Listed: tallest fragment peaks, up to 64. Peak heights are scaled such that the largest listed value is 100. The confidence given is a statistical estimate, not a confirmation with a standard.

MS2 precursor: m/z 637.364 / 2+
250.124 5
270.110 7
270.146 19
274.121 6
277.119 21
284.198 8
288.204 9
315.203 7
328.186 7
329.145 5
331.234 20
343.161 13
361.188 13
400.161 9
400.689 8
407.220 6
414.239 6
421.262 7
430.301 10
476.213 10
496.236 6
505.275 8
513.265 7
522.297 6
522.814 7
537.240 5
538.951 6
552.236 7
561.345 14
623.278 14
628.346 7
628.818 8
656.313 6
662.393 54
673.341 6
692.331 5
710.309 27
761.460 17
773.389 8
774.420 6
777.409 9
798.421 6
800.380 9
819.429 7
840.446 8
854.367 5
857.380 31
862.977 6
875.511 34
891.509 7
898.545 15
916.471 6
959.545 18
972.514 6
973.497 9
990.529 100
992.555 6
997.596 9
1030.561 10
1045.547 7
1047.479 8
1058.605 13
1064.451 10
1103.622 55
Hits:
  AVIDNVTMVLAK (confidence 99%)
PTMs: none | Elemental formula: C56H100N14O17S | Calculated mass: 1272.7112 Da | Share of listed intensity explained: 45% | Source protein: Phosphoenolpyruvate carboxylase (ppc, Q1D3N4) | Location: 776-787 | Order taken from the database: A1-V2, L10-K12
Matched peaks:
  331.23 y3
  430.30 y4
  561.35 y5
  662.39 y6
  761.46 y7
  875.51 y8
  990.53 y9
  1103.62 y10
  284.20 b3
  513.27 b5
  972.51 y9-H2O
  973.50 y9-NH3
  496.24 b5-NH3
  328.19 int(VID)
  329.15 int(DNV)
  343.16 int(IDN)

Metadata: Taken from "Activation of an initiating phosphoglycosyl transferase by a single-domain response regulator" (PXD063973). Species of origin: Myxococcus xanthus DK 1622. Sample conditions: strain: DK1622 background; material: cells. The digesting enzyme was trypsin. The peptide ions were fragmented by HCD; the mass spectrometer was Orbitrap Exploris 480.